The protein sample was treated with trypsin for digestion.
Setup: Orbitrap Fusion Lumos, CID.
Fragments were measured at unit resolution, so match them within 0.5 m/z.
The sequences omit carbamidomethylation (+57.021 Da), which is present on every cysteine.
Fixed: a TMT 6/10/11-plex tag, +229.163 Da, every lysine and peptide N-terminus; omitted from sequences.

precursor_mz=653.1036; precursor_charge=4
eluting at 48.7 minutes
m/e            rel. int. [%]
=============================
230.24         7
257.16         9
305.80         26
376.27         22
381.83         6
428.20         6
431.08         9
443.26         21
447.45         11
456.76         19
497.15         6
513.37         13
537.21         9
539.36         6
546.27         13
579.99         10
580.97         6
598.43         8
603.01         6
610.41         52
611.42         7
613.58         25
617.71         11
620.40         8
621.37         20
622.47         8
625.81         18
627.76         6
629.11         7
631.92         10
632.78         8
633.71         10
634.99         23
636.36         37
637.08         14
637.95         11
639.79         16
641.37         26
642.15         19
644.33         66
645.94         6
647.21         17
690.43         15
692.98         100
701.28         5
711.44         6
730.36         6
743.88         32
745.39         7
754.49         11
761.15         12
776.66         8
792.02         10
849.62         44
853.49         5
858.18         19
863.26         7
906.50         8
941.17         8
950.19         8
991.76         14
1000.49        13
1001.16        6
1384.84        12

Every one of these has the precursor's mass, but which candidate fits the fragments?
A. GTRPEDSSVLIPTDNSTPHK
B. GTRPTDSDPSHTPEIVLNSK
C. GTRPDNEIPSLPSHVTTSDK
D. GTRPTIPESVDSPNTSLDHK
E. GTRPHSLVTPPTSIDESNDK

Candidate A, GTRPEDSSVLIPTDNSTPHK.

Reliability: 0.99
Identified fragments: 257.16 [y2²⁺]; 305.80 [y3²⁺]; 376.27 [y1]; 443.26 [b6²⁺]; 456.76 [y6²⁺]; 513.37 [y2]; 579.99 [b9²⁺]; 610.41 [y3]; 611.42 [y3 13C]; 636.36 [b10²⁺]; 641.37 [b4]; 692.98 [b11²⁺]; 711.44 [y4]; 792.02 [b13²⁺]; 849.62 [b14²⁺]; 863.26 [y14²⁺]; 906.50 [b15²⁺]; 941.17 [b16-H2O²⁺]; 950.19 [b16²⁺]; 991.76 [b17-H2O²⁺]; 1000.49 [b17²⁺]; 1384.84 [b11]